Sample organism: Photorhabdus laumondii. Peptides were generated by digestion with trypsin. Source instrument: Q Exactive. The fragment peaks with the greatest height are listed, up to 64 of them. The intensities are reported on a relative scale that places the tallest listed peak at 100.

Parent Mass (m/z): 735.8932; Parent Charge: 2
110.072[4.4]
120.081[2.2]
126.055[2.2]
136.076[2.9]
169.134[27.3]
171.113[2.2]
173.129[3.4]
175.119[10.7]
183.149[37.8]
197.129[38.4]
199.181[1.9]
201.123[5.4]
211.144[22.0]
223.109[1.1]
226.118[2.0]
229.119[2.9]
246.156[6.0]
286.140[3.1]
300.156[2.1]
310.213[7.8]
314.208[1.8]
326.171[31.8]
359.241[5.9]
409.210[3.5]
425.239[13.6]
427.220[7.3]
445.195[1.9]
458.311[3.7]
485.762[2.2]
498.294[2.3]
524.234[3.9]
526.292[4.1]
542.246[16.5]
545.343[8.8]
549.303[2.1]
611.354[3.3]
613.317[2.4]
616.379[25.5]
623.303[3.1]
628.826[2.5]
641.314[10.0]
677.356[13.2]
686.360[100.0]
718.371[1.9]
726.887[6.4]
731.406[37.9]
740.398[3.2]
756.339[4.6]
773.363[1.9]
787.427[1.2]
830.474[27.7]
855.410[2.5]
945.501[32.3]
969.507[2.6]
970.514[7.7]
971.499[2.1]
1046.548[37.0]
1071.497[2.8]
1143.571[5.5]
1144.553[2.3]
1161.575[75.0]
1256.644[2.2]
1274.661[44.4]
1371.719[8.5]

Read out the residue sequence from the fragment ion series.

Precursor m/z = 735.8932, charge = 2+, neutral mass = 1469.772 Da.

The y series goes from the C-terminus, and its starting value is water plus a proton (19.018):
y1 175.119: +156.101 = R
y2 246.156: +71.037 = A
y3 359.241: +113.085 = L/I
y4 458.311: +99.070 = V
y5 545.343: +87.032 = S
y6 616.379: +71.036 = A
y7 731.406: +115.027 = D
y8 830.474: +99.068 = V
y9 945.501: +115.027 = D
y10 1046.548: +101.047 = T
y11 1161.575: +115.027 = D
y12 1274.661: +113.086 = L/I
y13 1371.719: +97.058 = P
Subtract the last y ion from the whole peptide (MH+): 99.06 = V

b series, read from the N-terminus, beginning at a proton (1.007):
b2 197.129: +196.122 = a gap consistent with P + V
b3 310.213: +113.084 = L/I
b4 425.239: +115.026 = D
b5 526.292: +101.053 = T
b6 641.314: +115.022 = D
b8 855.410: +214.096 = a gap consistent with D + V

The matching sequence is VPLDTDVDASVIAR, which has a calculated mass of 1469.773 Da. The steps do not tell L from I, so the letters chosen there are not shown by the ladders.

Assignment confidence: firm, 99%
Ions assigned:
686.360	y13++
1161.575	y11+
1274.661	y12+
197.129	b2+
731.406	y7+
183.149	int PL-CO
1046.548	y10+
945.501	y9+
326.171	int PLD
830.474	y8+
169.134	a2+
616.379	y6+
211.144	int PL
542.246	int PLDTD
425.239	b4+
677.356	y13-H2O++
175.119	y1+
641.314	b6+
545.343	y5+
1371.719	y13+
310.213	b3+
427.220	int PLDT
726.887	precursor-H2O++
246.156	y2+
359.241	y3+
1143.571	y11-H2O+
201.123	int LD-CO
526.292	b5+
458.311	y4+
286.140	int VDA
623.303	b6-H2O+
229.119	int LD
628.826	y12-H2O++
855.410	b8+
613.317	a6+
498.294	a5+
1144.553	y11-NH3+
1256.644	y12-H2O+
445.195	int LDTD